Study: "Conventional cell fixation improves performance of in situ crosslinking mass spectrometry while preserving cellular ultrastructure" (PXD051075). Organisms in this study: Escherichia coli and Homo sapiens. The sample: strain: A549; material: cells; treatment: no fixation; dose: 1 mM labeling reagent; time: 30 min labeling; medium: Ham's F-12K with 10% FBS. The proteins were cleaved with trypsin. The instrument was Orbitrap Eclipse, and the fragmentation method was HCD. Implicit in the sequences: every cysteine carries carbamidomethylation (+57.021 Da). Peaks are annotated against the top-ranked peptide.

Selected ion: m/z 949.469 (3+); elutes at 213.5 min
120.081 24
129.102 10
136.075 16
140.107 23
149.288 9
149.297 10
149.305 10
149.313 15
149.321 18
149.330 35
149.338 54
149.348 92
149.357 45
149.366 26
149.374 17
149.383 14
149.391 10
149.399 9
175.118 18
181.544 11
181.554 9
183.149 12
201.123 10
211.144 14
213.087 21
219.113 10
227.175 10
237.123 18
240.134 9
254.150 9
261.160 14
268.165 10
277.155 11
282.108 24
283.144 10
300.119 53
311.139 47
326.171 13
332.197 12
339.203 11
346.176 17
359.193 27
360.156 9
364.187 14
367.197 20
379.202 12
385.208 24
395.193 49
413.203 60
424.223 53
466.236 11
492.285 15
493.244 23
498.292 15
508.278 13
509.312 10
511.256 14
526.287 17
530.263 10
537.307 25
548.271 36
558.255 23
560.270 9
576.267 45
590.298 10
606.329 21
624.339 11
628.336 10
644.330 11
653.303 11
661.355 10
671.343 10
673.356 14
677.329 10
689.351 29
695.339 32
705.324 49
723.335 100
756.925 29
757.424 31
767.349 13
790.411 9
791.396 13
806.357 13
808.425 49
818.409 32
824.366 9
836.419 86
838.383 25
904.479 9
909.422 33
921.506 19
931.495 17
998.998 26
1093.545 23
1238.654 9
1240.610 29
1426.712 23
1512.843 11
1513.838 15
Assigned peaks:
  175.118 y1
  653.303 y4
  767.349 y5
  838.383 y6
  909.422 y7
  1093.545 y8
  1240.610 y9
  1426.712 y11
  824.366 b7
  806.357 b7-H2O
  237.123 a2
  120.081 F immonium
  136.075 Y immonium
Peptide call: TYTDELTPIESAVSVFK(+56.03)AANWYER
Match confidence: low
Close rivals: n/a
Precursor neutral mass: 2845.385 Da